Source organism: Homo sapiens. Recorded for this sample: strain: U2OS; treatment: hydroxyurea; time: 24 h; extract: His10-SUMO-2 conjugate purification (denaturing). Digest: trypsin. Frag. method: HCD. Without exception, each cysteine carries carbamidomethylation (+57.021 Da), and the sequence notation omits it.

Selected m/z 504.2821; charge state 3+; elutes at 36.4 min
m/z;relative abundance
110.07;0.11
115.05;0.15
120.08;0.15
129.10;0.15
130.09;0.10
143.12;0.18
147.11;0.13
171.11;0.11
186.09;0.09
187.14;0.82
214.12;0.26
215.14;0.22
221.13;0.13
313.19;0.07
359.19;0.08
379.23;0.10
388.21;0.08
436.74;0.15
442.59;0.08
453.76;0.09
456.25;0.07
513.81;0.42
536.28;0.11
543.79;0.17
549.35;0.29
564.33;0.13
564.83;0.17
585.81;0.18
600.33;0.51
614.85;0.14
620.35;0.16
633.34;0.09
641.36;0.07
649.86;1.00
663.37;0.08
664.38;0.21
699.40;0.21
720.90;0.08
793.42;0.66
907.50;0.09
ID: [+42.0106]-AVVIVDDRGRPSGK, 0.99
Modifications: acetylation on the N-terminus | Calculated mass: 1509.8263 Da | Matched intensity: 31% | Protein's organism: Homo sapiens | Measured neutral mass: 1509.824 Da
Assignments: 649.86 -> y12++, 600.33 -> y11++, 699.40 -> y13++, 543.79 -> y10++, 436.74 -> y8++, 129.10 -> y1-H2O+, 147.11 -> y1+, 379.23 -> y7++, 130.09 -> y1-NH3+